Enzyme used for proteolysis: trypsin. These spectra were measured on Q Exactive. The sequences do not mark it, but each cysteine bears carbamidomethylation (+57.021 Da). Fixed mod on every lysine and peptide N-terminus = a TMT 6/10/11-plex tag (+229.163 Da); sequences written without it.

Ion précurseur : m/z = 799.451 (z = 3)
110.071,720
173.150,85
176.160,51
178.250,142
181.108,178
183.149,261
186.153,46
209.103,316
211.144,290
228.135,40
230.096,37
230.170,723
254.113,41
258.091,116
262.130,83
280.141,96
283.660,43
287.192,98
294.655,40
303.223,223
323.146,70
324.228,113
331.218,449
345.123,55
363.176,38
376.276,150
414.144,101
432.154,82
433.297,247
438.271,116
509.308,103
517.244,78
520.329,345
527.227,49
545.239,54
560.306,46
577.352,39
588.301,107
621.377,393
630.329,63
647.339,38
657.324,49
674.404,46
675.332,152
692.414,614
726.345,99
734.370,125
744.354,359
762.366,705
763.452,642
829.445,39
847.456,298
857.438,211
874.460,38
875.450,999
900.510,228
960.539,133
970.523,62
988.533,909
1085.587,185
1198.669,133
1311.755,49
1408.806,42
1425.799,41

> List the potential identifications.
TPCSSLLPLLNAHAATSGK (prob. 0.99)

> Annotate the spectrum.
875.450 (b6+), 988.533 (b7+), 230.170 (intact tag), 110.071 (immonium H), 762.366 (b5+), 763.452 (y6+), 692.414 (y5+), 331.218 (b1+), 621.377 (y4+), 744.354 (b5-H2O+), 520.329 (y3+), 209.103 (int(AH)), 847.456 (a6+), 211.144 (int(LP)), 183.149 (int(LP-CO)), 433.297 (y2+), 900.510 (y7+), 303.223 (a1+), 857.438 (b6-H2O+), 1085.587 (b8+), 181.108 (int(AH-CO)), 675.332 (b4+), 376.276 (y1+), 960.539 (a7+), 1198.669 (b9+), 734.370 (a5+), 258.091 (int(PC)), 438.271 (int(PLLN)), 324.228 (int(LLP)), 588.301 (b3+), 509.308 (int(PLLNA)), 280.141 (int(AHA)), 432.154 (int(PCSS)), 323.146 (int(NAH)), 970.523 (b7-H2O+), 345.123 (int(PCS)), 545.239 (int(PCSSL)), 657.324 (b4-H2O+), 1311.755 (b10+), 560.306 (a3+), 674.404 (y5-H2O+), 1408.806 (y12+), 1425.799 (b11+), 228.135 (int(LN)), 647.339 (a4+), 230.096 (int(PC-CO))

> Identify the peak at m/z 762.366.
What appears at m/z 762.366 is b5+, namely the first 5 residues (TPCSS), charge 1+.

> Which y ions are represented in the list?
y1, y2, y3, y4, y5, y6, y7 and y12.